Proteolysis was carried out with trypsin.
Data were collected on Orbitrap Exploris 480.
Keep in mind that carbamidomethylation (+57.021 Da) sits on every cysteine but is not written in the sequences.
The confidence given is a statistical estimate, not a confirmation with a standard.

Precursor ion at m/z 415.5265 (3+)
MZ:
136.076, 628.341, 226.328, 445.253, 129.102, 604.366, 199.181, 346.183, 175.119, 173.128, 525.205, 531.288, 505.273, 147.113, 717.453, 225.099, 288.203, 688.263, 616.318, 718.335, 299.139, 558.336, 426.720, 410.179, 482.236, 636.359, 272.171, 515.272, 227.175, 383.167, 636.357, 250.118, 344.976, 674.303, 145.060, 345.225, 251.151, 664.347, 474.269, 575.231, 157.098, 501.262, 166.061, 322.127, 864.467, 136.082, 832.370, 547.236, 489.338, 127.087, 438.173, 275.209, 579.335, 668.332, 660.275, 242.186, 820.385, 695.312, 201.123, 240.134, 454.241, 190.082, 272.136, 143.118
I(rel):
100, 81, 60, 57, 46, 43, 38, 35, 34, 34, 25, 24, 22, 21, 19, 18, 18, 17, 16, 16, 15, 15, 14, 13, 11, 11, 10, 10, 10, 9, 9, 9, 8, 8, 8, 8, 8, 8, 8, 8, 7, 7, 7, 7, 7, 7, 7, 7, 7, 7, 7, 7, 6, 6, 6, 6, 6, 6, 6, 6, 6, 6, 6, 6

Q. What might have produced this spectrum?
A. NYDSEGPHGLR
Assignment confidence: near certain

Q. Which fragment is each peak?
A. 175.119 (y1); 288.203 (y2); 345.225 (y3); 579.335 (y5); 636.357 (y6); 426.720 (y8++); 250.118 (a2); 136.076 (Y immonium)
Apparently also in the isolation window: SHGQDYLVGNR, 3+, precursor 415.87. Ions: 225.099 (b2); 346.183 (y3); 410.179 (b4); 445.253 (y4); 525.205 (b5); 558.336 (y5); 688.263 (b6)